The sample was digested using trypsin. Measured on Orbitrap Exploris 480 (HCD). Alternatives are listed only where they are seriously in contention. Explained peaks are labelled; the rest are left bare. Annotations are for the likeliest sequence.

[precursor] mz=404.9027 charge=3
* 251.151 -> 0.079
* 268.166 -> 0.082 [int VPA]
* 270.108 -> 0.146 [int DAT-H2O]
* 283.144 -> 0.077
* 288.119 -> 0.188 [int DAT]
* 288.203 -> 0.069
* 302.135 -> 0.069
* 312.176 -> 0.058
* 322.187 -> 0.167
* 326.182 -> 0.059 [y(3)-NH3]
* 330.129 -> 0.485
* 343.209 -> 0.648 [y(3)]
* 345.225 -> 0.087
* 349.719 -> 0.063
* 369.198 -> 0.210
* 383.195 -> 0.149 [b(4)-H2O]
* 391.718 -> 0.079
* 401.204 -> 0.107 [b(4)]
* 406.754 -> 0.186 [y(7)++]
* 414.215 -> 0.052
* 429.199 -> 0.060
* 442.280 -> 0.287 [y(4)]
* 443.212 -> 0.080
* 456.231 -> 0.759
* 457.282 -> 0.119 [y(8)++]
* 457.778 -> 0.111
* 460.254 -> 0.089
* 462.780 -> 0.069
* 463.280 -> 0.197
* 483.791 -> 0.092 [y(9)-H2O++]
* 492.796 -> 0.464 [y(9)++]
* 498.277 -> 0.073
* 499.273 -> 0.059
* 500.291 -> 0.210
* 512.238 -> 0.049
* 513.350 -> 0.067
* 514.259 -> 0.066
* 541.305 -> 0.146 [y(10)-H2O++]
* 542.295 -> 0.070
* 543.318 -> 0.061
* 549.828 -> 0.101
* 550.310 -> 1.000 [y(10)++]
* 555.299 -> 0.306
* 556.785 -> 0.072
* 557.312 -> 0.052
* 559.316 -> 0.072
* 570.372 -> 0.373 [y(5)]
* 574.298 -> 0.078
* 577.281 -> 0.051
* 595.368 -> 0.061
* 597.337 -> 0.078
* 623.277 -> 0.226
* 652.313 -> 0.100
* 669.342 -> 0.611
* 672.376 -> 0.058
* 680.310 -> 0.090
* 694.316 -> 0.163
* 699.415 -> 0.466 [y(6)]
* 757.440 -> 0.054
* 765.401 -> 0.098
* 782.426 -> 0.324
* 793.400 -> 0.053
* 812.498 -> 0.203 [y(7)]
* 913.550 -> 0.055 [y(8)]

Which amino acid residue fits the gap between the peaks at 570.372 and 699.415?
Gap of 129.043 observed, consistent with residue mass 129.043 for glutamate (E).

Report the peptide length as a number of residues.
Its length is 11 residues.

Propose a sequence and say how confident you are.
LDATLEKVPAR, probability 99%
Probably mixed in: VDDVLNVSGHR (3+, m/z 404.21): y(2) 312.176, b(3) 330.129, y(3) 369.198, b(4) 429.199, y(4) 456.231, y(5) 555.299, y(6) 669.342, y(7) 782.426